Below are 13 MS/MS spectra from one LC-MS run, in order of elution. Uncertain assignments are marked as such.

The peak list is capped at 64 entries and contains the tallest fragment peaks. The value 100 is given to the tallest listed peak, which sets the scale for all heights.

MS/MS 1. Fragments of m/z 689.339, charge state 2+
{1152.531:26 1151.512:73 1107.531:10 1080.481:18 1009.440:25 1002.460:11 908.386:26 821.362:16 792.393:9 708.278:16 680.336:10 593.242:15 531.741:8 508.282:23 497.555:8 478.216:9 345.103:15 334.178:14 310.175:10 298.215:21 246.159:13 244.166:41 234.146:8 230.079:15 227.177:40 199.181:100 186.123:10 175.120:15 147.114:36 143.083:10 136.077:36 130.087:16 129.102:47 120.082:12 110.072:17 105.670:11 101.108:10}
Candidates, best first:
1. LIAATSLDDDESK, 0.90
Assigned peaks:
m/z 101.108: imm. K
m/z 129.102: y1-H2O
m/z 130.087: y1-NH3
m/z 143.083: internal-AA
m/z 147.114: y1
m/z 199.181: a2
m/z 227.177: b2
m/z 234.146: y2
m/z 298.215: b3
m/z 478.216: y4
m/z 531.741: y10-H2O²⁺
m/z 593.242: y5
m/z 680.336: parent-H2O²⁺
m/z 708.278: y6
m/z 821.362: y7
m/z 908.386: y8
m/z 1009.440: y9
m/z 1080.481: y10
m/z 1151.512: y11

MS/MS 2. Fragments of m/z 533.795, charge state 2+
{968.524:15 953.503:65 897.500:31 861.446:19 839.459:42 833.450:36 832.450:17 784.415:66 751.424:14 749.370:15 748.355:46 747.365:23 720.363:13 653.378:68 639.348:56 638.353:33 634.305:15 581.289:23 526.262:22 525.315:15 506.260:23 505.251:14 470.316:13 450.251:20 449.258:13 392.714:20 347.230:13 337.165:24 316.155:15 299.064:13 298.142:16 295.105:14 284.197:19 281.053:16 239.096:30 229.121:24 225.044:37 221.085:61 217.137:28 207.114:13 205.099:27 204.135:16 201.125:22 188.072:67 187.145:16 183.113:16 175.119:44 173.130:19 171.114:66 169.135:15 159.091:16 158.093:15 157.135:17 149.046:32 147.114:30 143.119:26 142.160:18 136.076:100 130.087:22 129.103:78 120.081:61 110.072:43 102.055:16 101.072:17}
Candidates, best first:
1. IN(+0.98)SLYQSLK, 0.95
Assigned peaks:
m/z 101.072: imm. Q
m/z 129.103: y1-H2O
m/z 130.087: y1-NH3
m/z 136.076: imm. Y
m/z 147.114: y1
m/z 201.125: a2
m/z 229.121: b2
m/z 298.142: b3-H2O
m/z 316.155: b3
m/z 347.230: y3
m/z 638.353: y5
m/z 720.363: b6
m/z 953.503: y8

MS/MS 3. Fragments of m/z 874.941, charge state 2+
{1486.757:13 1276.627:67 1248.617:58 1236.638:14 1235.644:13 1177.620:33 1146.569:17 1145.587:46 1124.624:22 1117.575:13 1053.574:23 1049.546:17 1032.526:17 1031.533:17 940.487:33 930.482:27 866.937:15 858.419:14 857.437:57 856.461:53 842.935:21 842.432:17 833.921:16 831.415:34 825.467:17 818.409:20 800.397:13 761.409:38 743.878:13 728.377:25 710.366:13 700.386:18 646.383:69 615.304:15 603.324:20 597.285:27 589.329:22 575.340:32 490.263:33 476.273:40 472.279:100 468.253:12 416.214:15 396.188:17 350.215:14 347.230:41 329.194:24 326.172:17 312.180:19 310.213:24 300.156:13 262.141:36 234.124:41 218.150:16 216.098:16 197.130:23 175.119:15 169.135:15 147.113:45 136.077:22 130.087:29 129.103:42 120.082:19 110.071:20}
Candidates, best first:
1. RANNEFVVTNMPLDK via the M+1 peak, 0.90
Assigned peaks:
m/z 120.082: imm. F
m/z 129.103: y1-H2O
m/z 130.087: y1-NH3
m/z 147.113: y1
m/z 262.141: y2
m/z 326.172: internal-PLD
m/z 416.214: b7²⁺
m/z 472.279: y4
m/z 603.324: y5
m/z 743.878: b13²⁺
m/z 800.397: y7-H2O
m/z 818.409: y7
m/z 831.415: b7
m/z 930.482: b8
m/z 1031.533: b9
m/z 1117.575: a10
m/z 1145.587: b10
m/z 1248.617: a11
m/z 1276.627: b11
m/z 1486.757: b13

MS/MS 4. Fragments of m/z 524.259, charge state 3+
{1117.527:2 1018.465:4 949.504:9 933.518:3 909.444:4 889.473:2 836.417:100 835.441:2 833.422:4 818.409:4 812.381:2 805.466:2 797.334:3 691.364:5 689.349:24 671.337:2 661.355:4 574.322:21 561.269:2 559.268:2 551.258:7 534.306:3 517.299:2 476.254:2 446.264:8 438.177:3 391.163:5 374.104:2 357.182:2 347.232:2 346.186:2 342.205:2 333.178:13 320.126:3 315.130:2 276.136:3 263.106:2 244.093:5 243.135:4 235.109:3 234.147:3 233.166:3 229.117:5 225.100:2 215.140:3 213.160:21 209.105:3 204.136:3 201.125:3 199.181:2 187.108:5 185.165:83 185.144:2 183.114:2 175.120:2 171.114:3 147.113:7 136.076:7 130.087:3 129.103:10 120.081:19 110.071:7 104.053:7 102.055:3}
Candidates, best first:
1. AHN(+0.98)NIMDINEAISK, 0.50
2. AHNN(+0.98)IMDINEAISK, 0.40
Same sequence; the site is what is uncertain.
Assigned peaks, assuming the first:
m/z 102.055: imm. E
m/z 104.053: imm. M
m/z 110.071: imm. H
m/z 129.103: y1-H2O
m/z 130.087: y1-NH3
m/z 147.113: y1
m/z 201.125: y4-NH3²⁺
m/z 209.105: b2
m/z 234.147: y2
m/z 276.136: b5²⁺
m/z 347.232: y3
m/z 438.177: b4
m/z 551.258: b5
m/z 661.355: y6
m/z 797.334: b7
m/z 889.473: y8

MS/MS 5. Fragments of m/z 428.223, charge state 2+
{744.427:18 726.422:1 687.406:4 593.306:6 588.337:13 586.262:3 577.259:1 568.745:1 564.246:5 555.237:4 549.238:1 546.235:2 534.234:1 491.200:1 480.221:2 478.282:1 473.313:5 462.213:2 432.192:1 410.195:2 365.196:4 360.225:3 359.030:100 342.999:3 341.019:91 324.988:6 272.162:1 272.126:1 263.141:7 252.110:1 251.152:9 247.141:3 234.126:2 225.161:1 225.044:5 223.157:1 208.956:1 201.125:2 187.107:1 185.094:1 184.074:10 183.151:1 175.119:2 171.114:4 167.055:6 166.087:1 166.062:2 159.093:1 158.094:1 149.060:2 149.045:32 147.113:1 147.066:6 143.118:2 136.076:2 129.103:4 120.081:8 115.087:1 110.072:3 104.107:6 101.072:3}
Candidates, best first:
1. LHNLDPF, 0.60
Assigned peaks:
m/z 110.072: imm. H
m/z 120.081: imm. F
m/z 166.087: y1
m/z 223.157: a2
m/z 251.152: b2
m/z 263.141: y2
m/z 365.196: b3
m/z 478.282: b4
m/z 593.306: b5

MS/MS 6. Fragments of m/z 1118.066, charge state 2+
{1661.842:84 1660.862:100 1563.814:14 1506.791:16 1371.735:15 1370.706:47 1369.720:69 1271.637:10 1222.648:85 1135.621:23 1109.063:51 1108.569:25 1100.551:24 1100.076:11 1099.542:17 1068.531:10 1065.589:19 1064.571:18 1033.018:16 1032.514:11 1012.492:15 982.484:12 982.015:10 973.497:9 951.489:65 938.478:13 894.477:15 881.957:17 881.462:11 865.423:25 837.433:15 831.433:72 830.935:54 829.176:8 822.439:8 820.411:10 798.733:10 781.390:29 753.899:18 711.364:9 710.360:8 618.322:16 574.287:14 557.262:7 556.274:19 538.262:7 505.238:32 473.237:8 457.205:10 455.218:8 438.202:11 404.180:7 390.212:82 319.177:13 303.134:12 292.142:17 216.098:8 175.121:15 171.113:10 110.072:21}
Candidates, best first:
1. VATSNTPGHFSALGLYIDAGSR via the M+1 peak, 0.99
Assigned peaks:
m/z 110.072: imm. H
m/z 171.113: b2
m/z 175.121: y1
m/z 216.098: internal-NT
m/z 292.142: internal-PGH
m/z 303.134: internal-TSN
m/z 319.177: y3
m/z 390.212: y4
m/z 404.180: internal-TSNT
m/z 455.218: b5-H2O
m/z 473.237: b5
m/z 505.238: y5
m/z 556.274: b6-H2O
m/z 557.262: b6-NH3
m/z 574.287: b6
m/z 618.322: y6
m/z 710.360: b8-H2O
m/z 711.364: b8-H2O iso1
m/z 753.899: y14²⁺
m/z 781.390: y7
m/z 830.935: y16²⁺
m/z 831.433: y16²⁺ iso1
m/z 837.433: a9
m/z 865.423: b9
m/z 881.462: y17²⁺
m/z 881.957: y17²⁺ iso1
m/z 894.477: y8
m/z 938.478: y18²⁺
m/z 951.489: y9
m/z 973.497: y19-NH3²⁺
m/z 1012.492: b10
m/z 1032.514: y20²⁺
m/z 1033.018: y20²⁺ iso1
m/z 1064.571: y10
m/z 1099.542: b11
m/z 1100.551: b11 iso1
m/z 1108.569: parent-H2O²⁺
m/z 1109.063: parent-NH3²⁺
m/z 1135.621: y11
m/z 1222.648: y12
m/z 1369.720: y13
m/z 1506.791: y14
m/z 1563.814: y15
m/z 1660.862: y16

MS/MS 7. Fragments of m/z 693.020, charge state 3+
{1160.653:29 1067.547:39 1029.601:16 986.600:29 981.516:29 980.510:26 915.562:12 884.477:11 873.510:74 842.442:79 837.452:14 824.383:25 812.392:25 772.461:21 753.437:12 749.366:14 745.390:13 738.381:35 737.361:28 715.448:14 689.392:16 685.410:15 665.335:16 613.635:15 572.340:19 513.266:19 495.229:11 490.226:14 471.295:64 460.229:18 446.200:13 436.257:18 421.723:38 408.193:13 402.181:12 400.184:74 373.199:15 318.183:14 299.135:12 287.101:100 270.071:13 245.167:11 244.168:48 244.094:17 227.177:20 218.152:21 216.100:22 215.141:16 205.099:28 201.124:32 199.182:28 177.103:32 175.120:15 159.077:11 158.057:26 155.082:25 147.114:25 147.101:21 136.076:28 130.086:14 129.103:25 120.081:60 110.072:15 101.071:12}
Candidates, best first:
1. NWTQDYLTLVPPTETAAR via the M+1 peak, 0.60
Assigned peaks:
m/z 101.071: imm. Q
m/z 136.076: imm. Y
m/z 175.120: y1
m/z 373.199: y7²⁺
m/z 402.181: b3
m/z 421.723: y8²⁺
m/z 745.390: y7
m/z 842.442: y8
m/z 981.516: y17²⁺

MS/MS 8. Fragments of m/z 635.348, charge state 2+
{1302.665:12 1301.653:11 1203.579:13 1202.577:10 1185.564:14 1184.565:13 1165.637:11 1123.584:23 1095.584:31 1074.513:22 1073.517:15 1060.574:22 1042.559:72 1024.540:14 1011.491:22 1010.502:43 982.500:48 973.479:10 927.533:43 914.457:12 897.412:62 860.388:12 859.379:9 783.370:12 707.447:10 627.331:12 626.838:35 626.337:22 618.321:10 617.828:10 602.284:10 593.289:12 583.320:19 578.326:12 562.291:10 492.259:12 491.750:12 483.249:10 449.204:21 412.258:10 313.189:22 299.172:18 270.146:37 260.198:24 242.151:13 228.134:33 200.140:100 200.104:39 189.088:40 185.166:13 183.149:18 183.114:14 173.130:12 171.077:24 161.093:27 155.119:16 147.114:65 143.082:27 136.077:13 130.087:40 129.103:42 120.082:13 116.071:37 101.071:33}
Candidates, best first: no reliable match

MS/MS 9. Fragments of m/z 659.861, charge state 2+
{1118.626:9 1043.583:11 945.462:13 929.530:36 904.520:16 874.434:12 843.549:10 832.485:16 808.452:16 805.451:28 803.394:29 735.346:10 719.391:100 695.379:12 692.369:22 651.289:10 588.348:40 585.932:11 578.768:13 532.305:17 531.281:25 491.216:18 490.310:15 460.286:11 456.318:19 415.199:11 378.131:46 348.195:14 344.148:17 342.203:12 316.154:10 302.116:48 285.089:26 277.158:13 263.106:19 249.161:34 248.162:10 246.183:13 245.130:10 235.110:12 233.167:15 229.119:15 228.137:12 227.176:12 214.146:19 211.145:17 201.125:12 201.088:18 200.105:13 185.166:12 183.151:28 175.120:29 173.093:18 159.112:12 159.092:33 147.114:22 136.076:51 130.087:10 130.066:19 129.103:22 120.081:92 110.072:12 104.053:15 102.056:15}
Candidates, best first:
1. WDIVLSN(+0.98)MLVK, 0.98
Assigned peaks:
m/z 104.053: imm. M
m/z 129.103: y1-H2O
m/z 130.087: y1-NH3
m/z 147.114: y1
m/z 159.092: imm. W
m/z 246.183: y2
m/z 302.116: b2
m/z 415.199: b3
m/z 490.310: y4
m/z 692.369: y6
m/z 805.451: y7
m/z 904.520: y8

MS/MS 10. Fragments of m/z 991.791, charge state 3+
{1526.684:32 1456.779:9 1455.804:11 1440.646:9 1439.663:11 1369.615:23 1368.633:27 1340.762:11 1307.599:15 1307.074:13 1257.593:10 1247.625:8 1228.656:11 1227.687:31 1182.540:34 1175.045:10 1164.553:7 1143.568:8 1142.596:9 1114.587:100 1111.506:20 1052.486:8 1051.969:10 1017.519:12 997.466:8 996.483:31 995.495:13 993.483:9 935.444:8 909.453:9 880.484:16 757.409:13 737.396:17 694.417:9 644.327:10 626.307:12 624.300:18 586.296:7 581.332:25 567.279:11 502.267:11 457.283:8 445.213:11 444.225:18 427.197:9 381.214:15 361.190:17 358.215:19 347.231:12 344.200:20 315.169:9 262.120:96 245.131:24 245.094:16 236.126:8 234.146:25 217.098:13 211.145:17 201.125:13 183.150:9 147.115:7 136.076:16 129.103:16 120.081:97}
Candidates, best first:
1. FNVTYFVDDKQ(+0.98)DDQDFDGEISFISK, 0.40
2. FNVTYFVDDKQDDQ(+0.98)DFDGEISFISK, 0.30
3. FNVTYFVDDKQDDQDFDGEISFISK via the M+1 peak, 0.25
Assigned peaks, assuming the first:
m/z 120.081: imm. F
m/z 129.103: y1-H2O
m/z 136.076: imm. Y
m/z 147.115: y1
m/z 234.146: y2
m/z 245.094: b2-NH3
m/z 262.120: b2
m/z 315.169: internal-NVT
m/z 347.231: y3
m/z 361.190: b3
m/z 444.225: b4-H2O
m/z 445.213: b4-NH3
m/z 581.332: y5
m/z 694.417: y6
m/z 880.484: y8
m/z 995.495: y9
m/z 1051.969: y18²⁺
m/z 1142.596: y10
m/z 1175.045: y20²⁺
m/z 1257.593: y11
m/z 1307.074: y22²⁺
m/z 1368.633: y12-NH3

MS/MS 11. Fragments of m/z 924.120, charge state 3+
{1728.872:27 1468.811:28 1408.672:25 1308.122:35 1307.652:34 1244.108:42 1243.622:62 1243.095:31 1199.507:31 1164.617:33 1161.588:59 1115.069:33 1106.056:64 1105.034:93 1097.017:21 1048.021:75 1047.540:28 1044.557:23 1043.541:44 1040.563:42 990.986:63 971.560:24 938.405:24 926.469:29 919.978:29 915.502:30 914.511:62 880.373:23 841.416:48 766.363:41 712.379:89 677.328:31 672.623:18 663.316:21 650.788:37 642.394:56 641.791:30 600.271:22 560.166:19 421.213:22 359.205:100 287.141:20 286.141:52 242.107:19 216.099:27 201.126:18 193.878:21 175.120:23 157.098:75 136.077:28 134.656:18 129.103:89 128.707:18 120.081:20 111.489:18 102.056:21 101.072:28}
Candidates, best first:
1. GVEYLDLEEEQLSSLEGSQGLIPSR + a sodium ion in place of a proton (+21.982 Da) (site open), 0.90
Assigned peaks:
m/z 101.072: imm. Q
m/z 102.056: imm. E
m/z 129.103: a2
m/z 136.077: imm. Y
m/z 157.098: b2
m/z 175.120: y1
m/z 201.126: internal-LS
m/z 216.099: internal-SQ
m/z 286.141: b3
m/z 359.205: y3
m/z 642.394: y6
m/z 677.328: b6
m/z 914.511: y9
m/z 926.469: y17²⁺
m/z 990.986: y18²⁺
m/z 1043.541: y10
m/z 1047.540: y19²⁺
m/z 1105.034: y20²⁺
m/z 1161.588: y21²⁺
m/z 1199.507: b10
m/z 1243.095: y22²⁺
m/z 1307.652: y23²⁺

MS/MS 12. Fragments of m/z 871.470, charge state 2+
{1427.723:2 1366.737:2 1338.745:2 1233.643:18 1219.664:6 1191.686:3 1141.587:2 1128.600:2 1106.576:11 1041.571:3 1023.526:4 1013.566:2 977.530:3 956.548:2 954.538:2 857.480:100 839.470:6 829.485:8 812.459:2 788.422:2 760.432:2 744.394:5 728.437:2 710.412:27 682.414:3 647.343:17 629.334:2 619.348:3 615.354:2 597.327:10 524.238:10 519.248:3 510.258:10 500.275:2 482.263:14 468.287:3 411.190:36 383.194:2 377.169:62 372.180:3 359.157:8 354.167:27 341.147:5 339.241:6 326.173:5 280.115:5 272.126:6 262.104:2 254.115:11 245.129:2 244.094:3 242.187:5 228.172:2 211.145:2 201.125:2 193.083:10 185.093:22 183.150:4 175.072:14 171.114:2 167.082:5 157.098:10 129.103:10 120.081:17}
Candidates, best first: not identified

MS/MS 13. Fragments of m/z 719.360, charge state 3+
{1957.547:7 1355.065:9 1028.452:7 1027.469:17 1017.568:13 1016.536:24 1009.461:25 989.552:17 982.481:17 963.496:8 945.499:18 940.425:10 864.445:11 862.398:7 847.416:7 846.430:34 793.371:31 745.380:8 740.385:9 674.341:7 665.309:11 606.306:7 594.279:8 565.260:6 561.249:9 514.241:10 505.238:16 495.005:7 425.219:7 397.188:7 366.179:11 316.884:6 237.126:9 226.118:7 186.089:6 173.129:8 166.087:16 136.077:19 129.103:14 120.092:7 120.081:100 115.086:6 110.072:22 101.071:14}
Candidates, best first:
1. DLHPMAQFSIAVTALESE(-18.01)SK, 0.35
2. DLHPMAQFSIAVTALE(-18.01)SESK, 0.35
3. DLHPMAQFSIAVTALESES(-18.01)K, 0.10
4. DLHPMAQFSIAVTALES(-18.01)ESK, 0.10
Same sequence; the site is what is uncertain.
Assigned peaks, assuming the first:
m/z 101.071: imm. Q
m/z 110.072: imm. H
m/z 120.081: imm. F
m/z 129.103: y1-H2O
m/z 366.179: b3
m/z 397.188: b7²⁺
m/z 505.238: b9-H2O²⁺
m/z 514.241: b9²⁺
m/z 561.249: y5
m/z 594.279: b5
m/z 606.306: b11²⁺
m/z 665.309: b6
m/z 674.341: y6
m/z 745.380: y7
m/z 793.371: b7
m/z 846.430: y8
m/z 847.416: y16²⁺
m/z 940.425: b8
m/z 945.499: y9
m/z 1009.461: b9-H2O
m/z 1016.536: y10
m/z 1027.469: b9

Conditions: Species sampled: Saccharomyces cerevisiae. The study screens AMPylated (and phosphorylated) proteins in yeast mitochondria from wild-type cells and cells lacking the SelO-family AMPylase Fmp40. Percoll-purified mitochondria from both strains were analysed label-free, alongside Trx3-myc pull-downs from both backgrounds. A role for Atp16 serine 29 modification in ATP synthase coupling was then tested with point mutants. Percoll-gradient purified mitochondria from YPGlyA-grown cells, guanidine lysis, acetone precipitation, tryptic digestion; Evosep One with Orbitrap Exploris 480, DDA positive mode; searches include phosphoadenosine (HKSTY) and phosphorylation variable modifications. The sample: material: mitochondria; genotype: wild type; method: Orbitrap Exploris 480, DDA positive mode. Digestion enzyme: trypsin. Fragmented using HCD.